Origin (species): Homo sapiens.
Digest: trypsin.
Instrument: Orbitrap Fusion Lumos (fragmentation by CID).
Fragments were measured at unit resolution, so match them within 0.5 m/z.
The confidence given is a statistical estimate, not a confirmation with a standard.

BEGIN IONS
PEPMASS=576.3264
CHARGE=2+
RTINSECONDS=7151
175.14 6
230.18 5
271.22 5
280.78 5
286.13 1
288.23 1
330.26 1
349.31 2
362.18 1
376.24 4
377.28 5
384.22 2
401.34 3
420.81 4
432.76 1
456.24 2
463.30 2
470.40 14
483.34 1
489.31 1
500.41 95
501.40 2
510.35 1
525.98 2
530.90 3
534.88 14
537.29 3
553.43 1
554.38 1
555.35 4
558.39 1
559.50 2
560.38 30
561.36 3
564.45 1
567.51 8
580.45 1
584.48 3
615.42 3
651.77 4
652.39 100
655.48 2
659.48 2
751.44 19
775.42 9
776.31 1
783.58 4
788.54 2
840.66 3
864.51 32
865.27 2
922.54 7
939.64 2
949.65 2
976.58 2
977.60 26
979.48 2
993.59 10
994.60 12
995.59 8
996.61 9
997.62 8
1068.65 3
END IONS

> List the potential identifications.
[TMT6plex]-FC[Carbamidomethyl]DVLLR, confident, 99%

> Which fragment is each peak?
175.14 → y1
271.22 → y2-NH3
288.23 → y2
349.31 → a1
377.28 → b1
401.34 → y3
500.41 → y4
501.40 → y4 M+1
537.29 → b2
567.51 → prec-H2O 2+
615.42 → y5
652.39 → b3
751.44 → b4
775.42 → y6
776.31 → y6 M+1
864.51 → b5
977.60 → b6

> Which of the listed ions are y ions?
y1, y2, y3, y4, y5 and y6.